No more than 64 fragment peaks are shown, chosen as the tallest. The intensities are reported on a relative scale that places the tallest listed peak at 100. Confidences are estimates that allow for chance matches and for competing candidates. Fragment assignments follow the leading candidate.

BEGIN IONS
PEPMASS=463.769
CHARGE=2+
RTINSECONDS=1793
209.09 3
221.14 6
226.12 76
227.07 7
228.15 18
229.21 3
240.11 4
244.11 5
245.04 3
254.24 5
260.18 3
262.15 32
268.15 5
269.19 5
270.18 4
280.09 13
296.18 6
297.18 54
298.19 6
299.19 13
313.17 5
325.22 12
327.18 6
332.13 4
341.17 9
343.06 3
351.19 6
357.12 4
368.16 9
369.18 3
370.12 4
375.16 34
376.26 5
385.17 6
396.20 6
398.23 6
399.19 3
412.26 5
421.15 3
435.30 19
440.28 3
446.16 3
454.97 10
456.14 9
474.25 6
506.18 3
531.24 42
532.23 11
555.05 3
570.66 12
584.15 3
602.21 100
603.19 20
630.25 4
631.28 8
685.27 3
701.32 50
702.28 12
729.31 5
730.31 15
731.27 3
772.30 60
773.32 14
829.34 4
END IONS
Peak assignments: {"y2": 262.15, "y3": 375.16, "y4": 474.25, "y5": 531.24, "y6": 602.21, "y7": 701.32, "y8": 772.30, "b3": 226.12, "b4": 325.22, "b5": 396.20, "y2-H2O": 244.11, "y3-H2O": 357.12, "a4": 297.18, "a5": 368.16, "y9²⁺ or b6-H2O": 435.30, "prec-H2O²⁺": 454.97, "y3+i": 376.26, "y5+i": 532.23, "y6+i": 603.19, "y7+i": 702.28, "y8+i": 773.32}
Assignment: GPAVAGVLDK
Certainty: very high, 99%
Elemental formula: C41H71N11O13 | Intensity explained: 70% | Taxon: Bacillus subtilis | Order taken from the database: G1-P2, D9-K10

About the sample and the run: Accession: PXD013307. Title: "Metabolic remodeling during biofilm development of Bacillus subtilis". Sample from Bacillus subtilis subsp. subtilis NCIB 3610 = ATCC 6051 = DSM 10. Experimental condition: strain: NCIB 3610; material: pellicle biofilm cells; time: 28 h. Proteins were subjected to digestion with trypsin. Fragmentation method: HCD. MS2 resolution: low (0.5 m/z tolerance).